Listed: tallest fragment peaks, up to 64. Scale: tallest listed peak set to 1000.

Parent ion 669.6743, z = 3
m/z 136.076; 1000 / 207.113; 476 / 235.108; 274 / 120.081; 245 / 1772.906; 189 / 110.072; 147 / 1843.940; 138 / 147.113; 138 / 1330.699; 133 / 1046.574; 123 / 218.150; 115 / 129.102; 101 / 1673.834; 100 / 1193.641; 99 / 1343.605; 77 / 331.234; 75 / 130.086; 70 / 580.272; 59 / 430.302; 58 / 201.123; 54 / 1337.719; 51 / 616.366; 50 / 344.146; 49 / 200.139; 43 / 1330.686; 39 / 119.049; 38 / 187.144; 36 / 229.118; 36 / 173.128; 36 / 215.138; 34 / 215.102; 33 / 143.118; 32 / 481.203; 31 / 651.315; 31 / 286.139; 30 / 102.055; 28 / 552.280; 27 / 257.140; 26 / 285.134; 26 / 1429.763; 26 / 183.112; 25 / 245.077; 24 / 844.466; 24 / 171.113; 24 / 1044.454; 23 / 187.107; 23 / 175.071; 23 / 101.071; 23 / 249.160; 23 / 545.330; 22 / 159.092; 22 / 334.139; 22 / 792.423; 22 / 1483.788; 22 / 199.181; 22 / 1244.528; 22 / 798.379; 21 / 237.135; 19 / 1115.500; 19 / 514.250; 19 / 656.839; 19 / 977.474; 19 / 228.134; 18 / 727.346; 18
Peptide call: YAVDEVHFTTDIADVLAK 0.99
Modifications: none | Molecular formula: C91H139N21O30 | Calculated mass: 2005.9997 Da | Cleavages seen: 13 of 17 | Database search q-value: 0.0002 | Protein match: Xaa-Pro dipeptidase (pepd, Q7SXT5) | Location: 122-139 | Species: Danio rerio | Neutral mass: 2006.001 Da
Peak identities:
m/z 136.076; 1000 [imm(Y)] / 207.113; 476 [a2] / 235.108; 274 [b2] / 120.081; 245 [imm(F)] / 1772.906; 189 [y16] / 110.072; 147 [imm(H)] / 1843.940; 138 [y17] / 147.113; 138 [y1] / 1330.699; 133 [y12] / 1046.574; 123 [y10] / 218.150; 115 [y2] / 129.102; 101 [y1-18] / 1673.834; 100 [y15] / 1193.641; 99 [y11] / 1343.605; 77 [none] / 331.234; 75 [y3] / 130.086; 70 [y1-17] / 580.272; 59 [none] / 430.302; 58 [y4] / 201.123; 54 [y2-17] / 1337.719; 51 [none] / 616.366; 50 [y6] / 344.146; 49 [int(VDE)] / 200.139; 43 [y2-18] / 1330.686; 39 [none] / 119.049; 38 [none] / 187.144; 36 [none] / 229.118; 36 [int(EV)] / 173.128; 36 [none] / 215.138; 34 [none] / 215.102; 33 [int(VD)] / 143.118; 32 [int(AV-28)] / 481.203; 31 [int(DEVH)] / 651.315; 31 [none] / 286.139; 30 [int(AVD)] / 102.055; 28 [imm(E)] / 552.280; 27 [none] / 257.140; 26 [int(HF-28)] / 285.134; 26 [int(HF)] / 1429.763; 26 [y13] / 183.112; 25 [none] / 245.077; 24 [int(DE)] / 844.466; 24 [none] / 171.113; 24 [int(AV)] / 1044.454; 23 [none] / 187.107; 23 [int(VD-28)] / 175.071; 23 [none] / 101.071; 23 [none] / 249.160; 23 [none] / 545.330; 22 [y5] / 159.092; 22 [none] / 334.139; 22 [none] / 792.423; 22 [none] / 1483.788; 22 [none] / 199.181; 22 [none] / 1244.528; 22 [none] / 798.379; 21 [none] / 237.135; 19 [int(VH)] / 1115.500; 19 [none] / 514.250; 19 [none] / 656.839; 19 [none] / 977.474; 19 [none] / 228.134; 18 [none] / 727.346; 18 [none]

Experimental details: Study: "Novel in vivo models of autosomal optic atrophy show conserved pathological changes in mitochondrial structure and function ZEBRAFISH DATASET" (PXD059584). Taxonomy: Danio rerio. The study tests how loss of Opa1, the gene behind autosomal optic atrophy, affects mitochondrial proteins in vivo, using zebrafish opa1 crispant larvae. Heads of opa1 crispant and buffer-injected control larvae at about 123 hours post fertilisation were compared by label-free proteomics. 25 larval heads lysed in LYSE buffer with beads and sonication; iST kit (PreOmics) digestion; C18 nano-LC (Ultimate 3000 RSLCnano) on Q Exactive, HCD; MaxQuant label-free quantification. Experimental condition: material: larval heads. The digestion used trypsin. The instrument was Q Exactive. Fragment m/z values are singly charged equivalents where a charge could be assigned, and as recorded otherwise.